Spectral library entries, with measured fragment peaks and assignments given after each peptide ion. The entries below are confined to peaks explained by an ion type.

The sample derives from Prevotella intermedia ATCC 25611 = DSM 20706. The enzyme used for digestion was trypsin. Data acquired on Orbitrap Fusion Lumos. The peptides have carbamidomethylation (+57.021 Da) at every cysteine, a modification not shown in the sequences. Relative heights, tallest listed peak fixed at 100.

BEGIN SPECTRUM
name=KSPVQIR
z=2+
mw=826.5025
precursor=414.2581
* 84.080 -> 45.03 "K-NH3 immonium"
* 86.096 -> 8.24 "L/I immonium"
* 101.107 -> 5.79 "a1"
* 158.092 -> 4.21 "y1-NH3"
* 169.133 -> 5.79 "internal PV-CO"
* 175.118 -> 13.77 "y1"
* 197.128 -> 4.46 "internal PV"
* 198.123 -> 8.86 "b2-H2O"
* 199.107 -> 3.93 "b2-NH3"
* 216.134 -> 8.47 "b2"
* 271.176 -> 2.57 "y2-NH3"
* 284.161 -> 2.08 "internal SPV"
* 288.203 -> 4.49 "y2"
* 298.182 -> 2.18 "y5-NH3++"
* 306.694 -> 33.57 "y5++"
* 325.186 -> 5.10 "internal PVQ"
* 405.252 -> 3.46 "p-H2O++"
* 412.216 -> 2.47 "internal SPVQ"
* 416.261 -> 15.61 "y3"
* 515.329 -> 14.50 "y4"
* 595.355 -> 2.32 "y5-NH3"
* 612.382 -> 100.00 "y5"
* 681.403 -> 3.80 "y6-H2O"
* 699.414 -> 55.73 "y6"
END SPECTRUM
How sure: very high, 99%